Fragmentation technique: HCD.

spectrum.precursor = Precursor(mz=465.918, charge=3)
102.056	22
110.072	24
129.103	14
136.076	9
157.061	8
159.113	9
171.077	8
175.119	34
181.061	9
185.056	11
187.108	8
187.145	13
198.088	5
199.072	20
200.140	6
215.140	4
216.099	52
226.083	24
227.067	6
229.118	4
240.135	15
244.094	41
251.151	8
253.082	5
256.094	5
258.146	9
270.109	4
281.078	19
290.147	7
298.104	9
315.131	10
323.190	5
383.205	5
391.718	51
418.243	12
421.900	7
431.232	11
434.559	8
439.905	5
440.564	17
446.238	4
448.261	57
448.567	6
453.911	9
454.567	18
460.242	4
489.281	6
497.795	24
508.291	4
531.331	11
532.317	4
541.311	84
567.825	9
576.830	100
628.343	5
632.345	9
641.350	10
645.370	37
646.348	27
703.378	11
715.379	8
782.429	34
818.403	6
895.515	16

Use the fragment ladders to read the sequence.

A neutral mass of 1394.732 Da follows from the precursor at m/z 465.918 with charge 3+.

y series | from C-terminus | start H2O + H+ (19.018):
y1 175.119: +156.101 = R
y2 290.147: +115.028 = D
y3 418.243: +128.096 = K
y4 531.331: +113.088 = L/I
y5 645.370: +114.039 = N
y6 782.429: +137.059 = H
y7 895.515: +113.086 = L/I
How far from the last y ion to MH+? 500.22 = a stretch that the mass alone does not identify

Starting from a proton (1.007), the b series reads from the N-terminus:
b2 244.094: +243.087 = a mass that would fit D + Q, or E + N, or G + W
b3 315.131: +71.037 = A

From b 315.131, y 895.515 and the neutral mass: 186.10 = a mass that would fit S + V

Putting the steps together: <243.087>A<186.10>LHNLKDR. This is not a full sequence. Leu and Ile weigh the same, so both are written L.

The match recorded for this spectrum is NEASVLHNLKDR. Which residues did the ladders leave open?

The gap of 243.087 is NE, calculated 243.086.
The gap of 186.10 is SV, calculated 186.100.
Its calculated mass is 1394.727 Da, and the precursor gives 1394.732.

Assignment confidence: almost certain, 99%
Fragment annotation:
102.056: imm. E
110.072: imm. H
159.113: internal SV-CO
175.119: y1
187.108: internal SV
216.099: a2
226.083: b2-H2O
227.067: b2-NH3
240.135: internal ASV-H2O
244.094: b2
251.151: internal LH
258.146: internal ASV
290.147: y2
298.104: b3-NH3
315.131: b3
323.190: y5 2+
383.205: y6-NH3 2+
391.718: y6 2+
418.243: y3
448.261: y7 2+
460.242: precursor-NH3 3+
489.281: y8-NH3 2+
497.795: y8 2+
531.331: y4
541.311: y9 2+
567.825: y10-H2O 2+
576.830: y10 2+
628.343: y5-NH3
632.345: y11-H2O 2+
641.350: y11 2+
645.370: y5
782.429: y6
895.515: y7